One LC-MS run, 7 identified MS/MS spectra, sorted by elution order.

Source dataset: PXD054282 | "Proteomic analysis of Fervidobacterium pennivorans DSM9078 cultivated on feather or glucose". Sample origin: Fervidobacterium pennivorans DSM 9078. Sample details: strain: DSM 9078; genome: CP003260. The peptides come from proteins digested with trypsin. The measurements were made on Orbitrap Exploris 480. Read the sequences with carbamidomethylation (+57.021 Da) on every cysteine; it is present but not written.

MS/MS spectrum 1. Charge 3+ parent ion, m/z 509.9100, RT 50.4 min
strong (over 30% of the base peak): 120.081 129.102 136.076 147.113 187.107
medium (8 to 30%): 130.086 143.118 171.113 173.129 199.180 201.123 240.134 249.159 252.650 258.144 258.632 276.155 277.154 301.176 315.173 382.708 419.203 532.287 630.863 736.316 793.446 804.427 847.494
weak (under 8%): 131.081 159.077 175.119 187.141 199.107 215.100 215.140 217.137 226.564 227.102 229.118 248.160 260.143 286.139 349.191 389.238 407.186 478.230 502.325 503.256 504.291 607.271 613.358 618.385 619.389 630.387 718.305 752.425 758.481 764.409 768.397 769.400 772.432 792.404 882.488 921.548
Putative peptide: FDRIPYEEAMEK, confident, 99%
Formula: C68H102N16O22S
Error: +0.4 ppm
Neutral mass: 1526.708 Da
Marked peaks: {"Y immonium": 136.076, "y1-H2O": 129.102, "F immonium": 120.081, "y1": 147.113, "y1-NH3": 130.086, "y2-H2O": 258.144, "b4": 532.287, "b3": 419.203, "y2": 276.155, "y6": 736.316, "b5^2": 315.173, "b6": 792.404, "y5": 607.271, "y4": 478.230, "a4": 504.291, "a6": 764.409, "y6-H2O": 718.305}

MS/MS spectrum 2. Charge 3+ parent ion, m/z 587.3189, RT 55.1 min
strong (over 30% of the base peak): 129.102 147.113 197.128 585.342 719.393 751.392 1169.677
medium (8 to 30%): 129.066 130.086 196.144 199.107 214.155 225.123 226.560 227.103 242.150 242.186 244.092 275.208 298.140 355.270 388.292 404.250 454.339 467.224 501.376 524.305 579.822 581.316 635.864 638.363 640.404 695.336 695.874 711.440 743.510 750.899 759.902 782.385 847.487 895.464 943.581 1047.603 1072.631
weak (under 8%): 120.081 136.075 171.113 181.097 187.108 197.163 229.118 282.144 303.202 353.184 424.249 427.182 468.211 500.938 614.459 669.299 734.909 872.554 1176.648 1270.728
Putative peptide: QIQDVESLKSEVTGVK, confident, 99%
Formula: C75H130N20O28
Error: -0.8 ppm
Neutral mass: 1758.935 Da
Marked peaks: {"y1-H2O": 129.102, "y1": 147.113, "y7": 719.393, "y14-NH3^2": 751.392, "y13^2": 695.874, "parent-H2O^3": 581.316, "a2": 214.155, "y8": 847.487, "y1-NH3": 130.086, "y12^2": 638.363, "y14^2": 759.902, "y10": 1047.603, "y10^2": 524.305, "b2-NH3": 225.123, "y4": 404.250, "b2": 242.150, "y14-H2O^2": 750.899, "b4-H2O": 467.224, "y11-H2O^2": 579.822, "b6-H2O": 695.336, "y3": 303.202, "b3-NH3": 353.184, "y11": 1176.648, "b4-NH3": 468.211, "y8^2": 424.249}

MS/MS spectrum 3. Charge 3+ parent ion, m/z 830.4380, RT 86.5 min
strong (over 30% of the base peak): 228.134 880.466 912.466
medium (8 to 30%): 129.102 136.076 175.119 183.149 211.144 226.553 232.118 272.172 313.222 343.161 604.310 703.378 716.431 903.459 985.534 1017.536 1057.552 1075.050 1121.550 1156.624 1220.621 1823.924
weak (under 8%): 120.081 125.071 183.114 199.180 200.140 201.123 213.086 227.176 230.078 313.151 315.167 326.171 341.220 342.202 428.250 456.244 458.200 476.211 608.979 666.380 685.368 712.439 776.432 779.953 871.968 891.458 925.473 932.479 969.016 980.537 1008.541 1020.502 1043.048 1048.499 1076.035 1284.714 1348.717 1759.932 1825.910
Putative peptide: GGLLDPIPGGTYKVTEDM(+15.99)LEVLR, confident, 99%
Formula: C110H181N27O36S
Error: +1.5 ppm
Neutral mass: 2488.292 Da
Marked peaks: {"y16^2": 912.466, "b3": 228.134, "y16-CH4SO^2": 880.466, "internal PI-CO": 183.149, "y18^2": 1017.536, "y9": 1121.550, "y1": 175.119, "y9-CH4SO": 1057.552, "y10": 1220.621, "internal PGGTYK": 604.310, "y18-CH4SO^2": 985.534, "y10-CH4SO": 1156.624, "internal PI": 211.144, "Y immonium": 136.076, "y16-H2O^2": 903.459, "y19^2": 1075.050, "y16": 1823.924, "a4": 313.222, "internal DP": 213.086, "internal LDP": 326.171, "b4": 341.220, "b7": 666.380, "y16-CH4SO": 1759.932, "b5": 456.244, "y11": 1348.717, "internal LL-CO": 199.180, "y18-H2O^2": 1008.541, "internal PGGT": 313.151, "y7": 891.458, "internal VT-H2O": 183.114, "a5": 428.250, "a3": 200.140, "internal LLD": 342.202, "y11-CH4SO": 1284.714, "internal LL": 227.176, "y8": 1020.502, "y6": 776.432, "y17^2": 969.016, "internal VT": 201.123, "y19-CH4SO^2": 1043.048, "internal PGGTY": 476.211, "y6-CH4SO": 712.439}

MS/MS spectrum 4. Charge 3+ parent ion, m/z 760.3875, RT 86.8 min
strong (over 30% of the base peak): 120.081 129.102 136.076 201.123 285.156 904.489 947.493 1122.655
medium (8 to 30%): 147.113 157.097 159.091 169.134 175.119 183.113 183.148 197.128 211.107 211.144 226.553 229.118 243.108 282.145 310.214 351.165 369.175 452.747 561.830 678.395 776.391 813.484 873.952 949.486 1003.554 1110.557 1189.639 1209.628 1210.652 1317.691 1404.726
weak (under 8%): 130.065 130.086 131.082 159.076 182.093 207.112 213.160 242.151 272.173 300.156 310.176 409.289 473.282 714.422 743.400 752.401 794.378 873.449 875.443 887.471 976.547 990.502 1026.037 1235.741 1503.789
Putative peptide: EVASFGGQVSQWVPEFVERK, confident, 99%
Formula: C104H155N27O31
Error: +1.1 ppm
Neutral mass: 2278.141 Da
Marked peaks: {"y7": 904.489, "a2": 201.123, "internal GQV": 285.156, "F immonium": 120.081, "y1-H2O": 129.102, "W immonium": 159.091, "y8": 1003.554, "b2": 229.118, "y11": 1404.726, "y9": 1189.639, "y1": 147.113, "internal VP": 197.128, "b4-H2O": 369.175, "y7^2": 452.747, "y15^2 iso1": 873.952, "b2-H2O": 211.107, "b3-H2O": 282.145, "y5": 678.395, "internal GGQ": 243.108, "internal VP-CO": 169.134, "y10": 1317.691, "y15^2": 873.449, "y1-NH3": 130.086, "y12": 1503.789, "b3": 300.156, "y17^2": 990.502, "y12-H2O^2": 743.400, "internal AS": 159.076, "y12^2": 752.401, "internal AS-CO": 131.082, "y7-NH3": 887.471}

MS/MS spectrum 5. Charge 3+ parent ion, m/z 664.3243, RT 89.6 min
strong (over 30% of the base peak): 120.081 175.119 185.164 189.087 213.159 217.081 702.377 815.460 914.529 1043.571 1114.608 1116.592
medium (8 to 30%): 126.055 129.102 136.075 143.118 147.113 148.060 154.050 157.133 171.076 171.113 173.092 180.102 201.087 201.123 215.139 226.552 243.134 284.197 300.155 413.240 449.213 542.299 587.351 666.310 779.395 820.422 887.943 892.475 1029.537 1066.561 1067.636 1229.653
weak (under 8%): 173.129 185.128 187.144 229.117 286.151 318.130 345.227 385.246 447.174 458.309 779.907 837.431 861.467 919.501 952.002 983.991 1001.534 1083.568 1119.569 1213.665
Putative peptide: SETDTEVISHLIEENFK, confident, 99%
Formula: C86H135N21O33
Error: -1.0 ppm
Neutral mass: 1989.951 Da
Marked peaks: {"a2": 189.087, "b2": 217.081, "F immonium": 120.081, "y1-H2O": 129.102, "y6": 779.395, "y1": 147.113, "y15^2": 887.943, "y7": 892.475, "y8": 1029.537, "y10": 1229.653, "y5": 666.310, "y13^2": 779.907, "b3": 318.130, "y14^2": 837.431, "internal ETDT": 447.174}
Further peaks fit a co-eluting peptide: LVAEVIDELGIR [z=2] - y1 175.119, b2 213.159, b3 284.197, y3 345.227, b4 413.240, y4 458.309, y5 587.351, y6 702.377, y7 815.460, y8 914.529, y9 1043.571, y10 1114.608

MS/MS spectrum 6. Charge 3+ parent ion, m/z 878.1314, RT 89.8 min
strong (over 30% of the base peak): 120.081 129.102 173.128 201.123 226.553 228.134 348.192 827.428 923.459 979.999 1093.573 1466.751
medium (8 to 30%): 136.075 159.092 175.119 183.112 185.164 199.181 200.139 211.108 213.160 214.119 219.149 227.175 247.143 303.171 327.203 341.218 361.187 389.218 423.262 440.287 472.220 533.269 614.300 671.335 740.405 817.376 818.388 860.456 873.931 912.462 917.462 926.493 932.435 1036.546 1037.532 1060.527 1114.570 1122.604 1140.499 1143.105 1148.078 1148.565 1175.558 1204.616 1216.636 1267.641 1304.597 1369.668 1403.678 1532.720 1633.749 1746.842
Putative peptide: SLFVNIIVLTEVEDKNGFSHSQR, confident, 99%
Formula: C117H186N32O37
Error: +2.5 ppm
Neutral mass: 2631.372 Da
Marked peaks: {"internal NI": 228.134, "F immonium": 120.081, "a2": 173.128, "b2": 201.123, "b3": 348.192, "y17^2": 979.999, "y16^2": 923.459, "y19^2": 1093.573, "y15^2": 873.931, "internal NI-CO": 200.139, "y14": 1633.749, "y18^2": 1036.546, "y20^2": 1143.105, "internal FVN": 361.187, "y11": 1304.597, "y9": 1060.527, "y7": 818.388, "y8": 932.435, "y14^2": 817.376, "internal NII": 341.218, "y1": 175.119, "internal FV-CO": 219.149, "internal IV": 213.160, "b2-H2O": 183.112, "y12": 1403.678, "y21^2": 1216.636, "internal IV-CO": 185.164, "internal II-CO": 199.181, "internal II": 227.175, "internal VNII": 440.287, "y15": 1746.842, "y10": 1175.558, "internal VN": 214.119, "y13": 1532.720, "internal FV": 247.143, "y5": 614.300, "internal VNI": 327.203}

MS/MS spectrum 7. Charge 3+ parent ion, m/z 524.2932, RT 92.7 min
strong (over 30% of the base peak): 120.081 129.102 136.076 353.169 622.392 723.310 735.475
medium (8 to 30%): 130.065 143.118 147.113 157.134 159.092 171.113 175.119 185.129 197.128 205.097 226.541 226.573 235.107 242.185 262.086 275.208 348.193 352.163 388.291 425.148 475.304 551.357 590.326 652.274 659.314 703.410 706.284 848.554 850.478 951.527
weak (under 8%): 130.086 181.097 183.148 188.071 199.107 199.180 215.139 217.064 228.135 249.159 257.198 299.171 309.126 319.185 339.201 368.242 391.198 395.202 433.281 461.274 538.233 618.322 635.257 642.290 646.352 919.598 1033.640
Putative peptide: M(+15.99)NYLNAIIAYLKK, confident, 99%
Formula: C73H119N17O19S
Error: -0.7 ppm
Neutral mass: 1569.858 Da
Marked peaks: {"y1-H2O": 129.102, "y6": 735.475, "Y immonium": 136.076, "y5": 622.392, "b6": 723.310, "y2": 275.208, "internal IAY": 348.193, "b3": 425.148, "y4": 551.357, "b2": 262.086, "y1": 147.113, "y3": 388.291, "b5": 652.274, "b6-NH3": 706.284, "b6-CH4SO": 659.314, "y7": 848.554, "internal LNA": 299.171, "y2-H2O": 257.198, "b4": 538.233, "internal NYL": 391.198, "y6^2": 368.242, "y8": 919.598, "internal IIAY": 461.274, "y9": 1033.640, "y1-NH3": 130.086}